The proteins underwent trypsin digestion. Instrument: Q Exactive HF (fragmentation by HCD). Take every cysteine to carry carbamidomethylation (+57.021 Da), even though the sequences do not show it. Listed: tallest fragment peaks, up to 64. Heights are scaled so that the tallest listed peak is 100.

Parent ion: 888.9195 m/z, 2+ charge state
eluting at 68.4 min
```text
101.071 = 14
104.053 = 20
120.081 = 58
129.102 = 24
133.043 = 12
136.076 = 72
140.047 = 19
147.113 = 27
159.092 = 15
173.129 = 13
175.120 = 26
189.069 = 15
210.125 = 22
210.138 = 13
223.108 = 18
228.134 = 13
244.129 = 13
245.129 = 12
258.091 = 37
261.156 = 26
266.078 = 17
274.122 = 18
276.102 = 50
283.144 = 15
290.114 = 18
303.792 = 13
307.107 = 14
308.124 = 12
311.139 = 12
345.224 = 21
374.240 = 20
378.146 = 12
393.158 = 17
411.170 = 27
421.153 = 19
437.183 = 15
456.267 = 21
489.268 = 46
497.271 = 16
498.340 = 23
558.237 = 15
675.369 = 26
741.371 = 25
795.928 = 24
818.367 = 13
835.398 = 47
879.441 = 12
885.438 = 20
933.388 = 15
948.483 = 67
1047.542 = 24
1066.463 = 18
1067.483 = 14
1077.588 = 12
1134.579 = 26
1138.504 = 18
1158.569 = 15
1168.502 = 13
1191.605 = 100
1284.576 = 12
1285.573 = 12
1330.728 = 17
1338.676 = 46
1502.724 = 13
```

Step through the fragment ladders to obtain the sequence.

The precursor ion at m/z 888.9195 carries charge 2+, so its neutral mass is 1775.824 Da.

Series: y; read from: C-terminus; start: water plus a proton (19.018):
y1 147.113: +128.095 = K
y2 261.156: +114.043 = N
y3 374.240: +113.084 = L/I
y4 489.268: +115.028 = D
y6 675.369: +186.101 = a gap that could be S + V
y7 835.398: +160.029 = C(+57.02)
y8 948.483: +113.085 = L/I
y9 1047.542: +99.059 = V
y10 1134.579: +87.037 = S
y11 1191.605: +57.026 = G
y12 1338.676: +147.071 = F
From the last y ion to the intact peptide (MH+): 438.16 = an open gap

We read the b series from the N-terminus, starting from a proton (1.007):
b2 189.069: +188.062 = a gap that could be G + M, or S + T
b3 276.102: +87.033 = S

The complement of y 1338.676 lies 163.06 from b 276.102: Y

These steps get as far as (188.062 Da)SYFGSVLC(186.101 Da)DLNK, leaving the gaps open. Read L as L or I.

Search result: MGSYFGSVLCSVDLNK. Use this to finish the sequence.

- MG: calculated 188.062, observed 188.062
- SV: calculated 186.100, observed 186.101
Its calculated mass is 1775.822 Da, and the precursor gives 1775.824.

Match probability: 99%
Fragment assignments:
* 104.053 = imm M
* 120.081 = imm F
* 129.102 = y1-H2O
* 133.043 = imm C(cam)
* 136.076 = imm Y
* 147.113 = y1
* 189.069 = b2
* 228.134 = int(LN)
* 244.129 = y2-NH3
* 258.091 = b3-H2O
* 261.156 = y2
* 274.122 = int(LC)
* 276.102 = b3
* 283.144 = int(YF-CO)
* 290.114 = int(GSY-H2O)
* 308.124 = int(GSY)
* 311.139 = int(YF)
* 374.240 = y3
* 421.153 = b4-H2O
* 489.268 = y4
* 675.369 = y6
* 818.367 = y7-NH3
* 835.398 = y7
* 948.483 = y8
* 1047.542 = y9
* 1134.579 = y10
* 1191.605 = y11
* 1338.676 = y12